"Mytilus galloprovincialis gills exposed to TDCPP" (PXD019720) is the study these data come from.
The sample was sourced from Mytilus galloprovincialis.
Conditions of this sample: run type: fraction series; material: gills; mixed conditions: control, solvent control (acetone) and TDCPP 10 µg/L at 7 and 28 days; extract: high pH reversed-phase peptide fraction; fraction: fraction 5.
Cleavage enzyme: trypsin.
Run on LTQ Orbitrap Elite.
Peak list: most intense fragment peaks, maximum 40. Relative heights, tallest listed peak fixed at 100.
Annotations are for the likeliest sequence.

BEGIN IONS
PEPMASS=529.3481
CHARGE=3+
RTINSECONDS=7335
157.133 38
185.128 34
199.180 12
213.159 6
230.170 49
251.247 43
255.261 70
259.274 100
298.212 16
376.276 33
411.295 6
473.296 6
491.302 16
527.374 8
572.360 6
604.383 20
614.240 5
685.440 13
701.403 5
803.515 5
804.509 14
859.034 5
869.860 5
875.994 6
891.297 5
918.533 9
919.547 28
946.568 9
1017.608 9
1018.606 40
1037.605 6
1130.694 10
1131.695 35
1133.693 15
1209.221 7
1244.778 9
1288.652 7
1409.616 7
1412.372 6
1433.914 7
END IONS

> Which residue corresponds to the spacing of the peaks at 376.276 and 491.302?
The interval measures 115.026 and matches aspartate (D), residue mass 115.027.

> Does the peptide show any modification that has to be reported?
Yes. Reportable: a TMT 6/10/11-plex tag on K7 and a TMT 6/10/11-plex tag on K10.

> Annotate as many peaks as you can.
  376.276 y1
  491.302 y2
  604.383 y3
  185.128 b2
  298.212 b3
  411.295 b4
  473.296 y2-H2O
  157.133 a2
  572.360 int. VDK(tmt)
  685.440 int. LVDK(tmt)
  701.403 int. DK(tmt)ID
  230.170 tag ion

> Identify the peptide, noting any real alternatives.
  LAILVDK(tmt)IDK(tmt) - 99%

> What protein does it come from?
Reticulocalbin-3 (MGAL_10B092212B, A0A8B6GTW9), residues 105 to 114.

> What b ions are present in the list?
b2, b3 and b4.

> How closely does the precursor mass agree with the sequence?
The expected m/z is 529.3480, making the error +0.3 ppm.